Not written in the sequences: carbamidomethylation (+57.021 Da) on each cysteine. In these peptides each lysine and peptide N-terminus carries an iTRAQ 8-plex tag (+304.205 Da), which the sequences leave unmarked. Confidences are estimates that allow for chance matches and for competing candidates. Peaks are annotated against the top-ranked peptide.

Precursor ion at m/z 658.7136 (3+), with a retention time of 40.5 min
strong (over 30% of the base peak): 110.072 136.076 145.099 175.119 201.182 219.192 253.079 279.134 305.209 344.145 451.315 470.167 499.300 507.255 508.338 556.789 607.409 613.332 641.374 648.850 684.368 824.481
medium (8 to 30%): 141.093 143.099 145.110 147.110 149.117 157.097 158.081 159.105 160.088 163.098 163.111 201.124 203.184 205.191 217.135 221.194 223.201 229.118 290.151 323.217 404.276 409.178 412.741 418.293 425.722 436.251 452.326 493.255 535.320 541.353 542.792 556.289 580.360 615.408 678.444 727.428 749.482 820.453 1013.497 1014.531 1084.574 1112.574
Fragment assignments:
  136.076 imm(Y)
  425.722 b4^2+
  436.251 b1
  451.315 y1
  507.255 b5^2+
  508.338 y2
  556.789 b6^2+
  607.409 y3
  613.332 b7^2+
  648.850 b8^2+
  678.444 y4
  684.368 b9^2+
  749.482 y5
  1013.497 b5
  1084.574 a6
  1112.574 b6
Sequence: MREEYVLAAVGK
Reliability: 99%
Mods: only the fixed ones; Formula: C74[13C]14H148N22[15N]2O24S; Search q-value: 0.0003; Precursor neutral mass: 1973.119 Da; Stretches of unproven order: R2-E4

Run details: Taxonomy: Penaeus vannamei. Conditions of this sample: material: hepatopancreas; treatment: white spot syndrome virus infection; time: 12 h post infection. The protein sample was treated with trypsin for digestion. The instrument in this experiment was Q Exactive HF.